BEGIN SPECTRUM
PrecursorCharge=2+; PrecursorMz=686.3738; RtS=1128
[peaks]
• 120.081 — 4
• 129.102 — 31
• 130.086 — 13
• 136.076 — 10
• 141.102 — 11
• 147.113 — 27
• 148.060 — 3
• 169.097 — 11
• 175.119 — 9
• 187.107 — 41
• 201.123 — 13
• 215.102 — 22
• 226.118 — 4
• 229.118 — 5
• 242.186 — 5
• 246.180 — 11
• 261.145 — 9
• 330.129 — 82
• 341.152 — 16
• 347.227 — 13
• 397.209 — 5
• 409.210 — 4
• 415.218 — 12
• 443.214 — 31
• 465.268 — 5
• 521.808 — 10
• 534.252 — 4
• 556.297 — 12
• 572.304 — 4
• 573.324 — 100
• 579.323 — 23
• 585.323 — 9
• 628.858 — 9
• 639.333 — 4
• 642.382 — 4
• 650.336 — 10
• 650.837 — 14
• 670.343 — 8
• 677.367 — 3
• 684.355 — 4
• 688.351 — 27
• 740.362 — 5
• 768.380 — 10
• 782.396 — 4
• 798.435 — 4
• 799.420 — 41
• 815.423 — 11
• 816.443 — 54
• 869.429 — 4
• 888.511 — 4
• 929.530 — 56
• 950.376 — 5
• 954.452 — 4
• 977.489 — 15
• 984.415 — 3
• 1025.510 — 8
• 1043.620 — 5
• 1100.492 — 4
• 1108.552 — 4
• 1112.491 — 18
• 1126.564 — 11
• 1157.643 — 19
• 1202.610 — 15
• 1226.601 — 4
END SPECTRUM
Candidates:
1) N[Deamidated]VDILKDPETVK 0.99
Precursor error: +2.7 ppm | Source protein: Exportin-1 (XPO1, O14980) | Order taken from the database: P8-E9
Annotation: 147.113: y1, 246.180: y2, 347.227: y3, 573.324: y5, 688.351: y6, 816.443: y7, 929.530: y8, 465.268: y8²⁺, 521.808: y9²⁺, 1157.643: y10, 579.323: y10²⁺, 628.858: y11²⁺, 215.102: b2, 330.129: b3, 443.214: b4, 556.297: b5, 799.420: b7, 1025.510: b9, 1126.564: b10, 129.102: y1-H2O, 130.086: y1-NH3, 670.343: y6-H2O, 798.435: y7-H2O, 782.396: b7-NH3, 1108.552: b10-H2O, 187.107: a2, 415.218: a4, 677.367: p-H2O²⁺, 201.123: internal-TV, 229.118: internal-DI, 242.186: internal-LK

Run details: Sample source (organism): Homo sapiens. Sample conditions: run type: fraction series; strain: HEK293; material: cells; fraction: 09. Enzyme used for proteolysis: trypsin. The method of fragmentation was HCD.